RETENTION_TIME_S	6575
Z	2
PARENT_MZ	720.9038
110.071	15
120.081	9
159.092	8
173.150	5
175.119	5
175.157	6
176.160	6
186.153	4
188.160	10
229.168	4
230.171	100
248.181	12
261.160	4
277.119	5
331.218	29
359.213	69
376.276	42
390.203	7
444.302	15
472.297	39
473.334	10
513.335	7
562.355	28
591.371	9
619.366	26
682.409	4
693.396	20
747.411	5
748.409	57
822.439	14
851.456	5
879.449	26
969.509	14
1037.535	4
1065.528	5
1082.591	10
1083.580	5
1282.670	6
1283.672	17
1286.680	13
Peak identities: 230.171: intact tag | 359.213: b1 | 748.409: b4 | 376.276: y1 | 472.297: b2 | 331.218: a1 | 562.355: y2 | 879.449: b5 | 619.366: b3 | 693.396: y3 | 444.302: a2 | 969.509: y5 | 822.439: y4 | 1082.591: y6 | 120.081: immonium F | 591.371: a3 | 159.092: immonium W | 390.203: internal-LFE | 851.456: a5 | 277.119: internal-FE | 1065.528: b6 | 261.160: internal-LF | 1037.535: a6
Possible peptides: {"[+229.1629]-ELFEMWK[+229.1629]": 0.99}
Elemental formula: C63[13C]8H107N11[15N]2O16S | Monoisotopic mass: 1439.7889 Da | Precursor error: +2.9 ppm | Explained intensity: 80%

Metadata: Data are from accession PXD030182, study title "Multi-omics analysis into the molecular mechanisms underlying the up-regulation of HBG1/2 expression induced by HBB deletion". Taxon: Homo sapiens. The sample: strain: HUDEP2; material: cells; mixed conditions: wild type and HBB knockout. Protease: trypsin. The peptide ions were fragmented by HCD; the mass spectrometer was LTQ Orbitrap.